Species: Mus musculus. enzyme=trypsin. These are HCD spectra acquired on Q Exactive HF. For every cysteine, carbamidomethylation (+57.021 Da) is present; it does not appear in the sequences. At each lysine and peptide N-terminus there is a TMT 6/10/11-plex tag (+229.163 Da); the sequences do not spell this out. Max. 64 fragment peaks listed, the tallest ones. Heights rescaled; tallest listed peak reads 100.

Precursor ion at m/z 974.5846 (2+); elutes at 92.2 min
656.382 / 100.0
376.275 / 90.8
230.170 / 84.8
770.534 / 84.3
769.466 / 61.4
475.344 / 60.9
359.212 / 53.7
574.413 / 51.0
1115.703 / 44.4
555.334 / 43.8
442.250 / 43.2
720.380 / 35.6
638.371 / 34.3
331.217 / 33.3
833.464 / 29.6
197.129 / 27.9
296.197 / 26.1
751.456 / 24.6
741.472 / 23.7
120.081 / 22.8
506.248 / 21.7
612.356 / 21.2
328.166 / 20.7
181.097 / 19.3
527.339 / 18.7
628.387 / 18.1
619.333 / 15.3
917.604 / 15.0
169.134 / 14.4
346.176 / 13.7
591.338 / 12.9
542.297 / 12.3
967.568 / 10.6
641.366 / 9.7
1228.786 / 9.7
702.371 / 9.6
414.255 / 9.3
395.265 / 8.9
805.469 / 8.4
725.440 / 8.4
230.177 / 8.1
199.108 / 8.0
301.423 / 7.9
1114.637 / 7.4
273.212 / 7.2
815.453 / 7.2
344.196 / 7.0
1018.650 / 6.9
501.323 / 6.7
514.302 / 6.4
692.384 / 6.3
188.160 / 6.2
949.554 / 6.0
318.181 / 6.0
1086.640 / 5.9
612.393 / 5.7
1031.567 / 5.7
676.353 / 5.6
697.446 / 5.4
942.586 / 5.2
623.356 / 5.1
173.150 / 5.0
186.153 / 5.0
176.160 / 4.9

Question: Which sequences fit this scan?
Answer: {"EM[Oxidation]LTLPTFPVVVK": "99%"}

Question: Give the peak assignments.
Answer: F immonium at 120.08, int PV-CO at 169.13, int PT-H2O at 181.10, int PV at 197.13, int PT at 199.11, whole tag at 230.17, int PVV at 296.20, int PTF-H2O at 328.17, a1 at 331.22, int FPV at 344.20, int PTF at 346.18, b1 at 359.21, y1 at 376.28, int PVVV at 395.27, b2-CH4SO at 442.25, y2 at 475.34, b2 at 506.25, int PTFPV at 542.30, b3-CH4SO at 555.33, y3 at 574.41, a3 at 591.34, b3 at 619.33, int PTFPVV at 641.37, b4-CH4SO at 656.38, a4 at 692.38, b4-H2O at 702.37, b4 at 720.38, b5-CH4SO at 769.47, y5 at 770.53, a5 at 805.47, b5-H2O at 815.45, b5 at 833.46, y6 at 917.60, precursor-CH4SO^2 at 942.59, b7-CH4SO at 967.57, y7 at 1018.65, b7 at 1031.57, b8-CH4SO at 1114.64, y8 at 1115.70, y9 at 1228.79

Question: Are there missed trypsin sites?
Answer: Zero.

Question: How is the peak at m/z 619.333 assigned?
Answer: At m/z 619.333: b3, corresponding to the first 3 residues (EML), charge 1+.

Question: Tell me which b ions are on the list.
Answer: b1, b2, b3, b4, b5 and b7.

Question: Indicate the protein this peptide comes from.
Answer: Synapsin-2 (Syn2, Q64332), residues 258 to 270.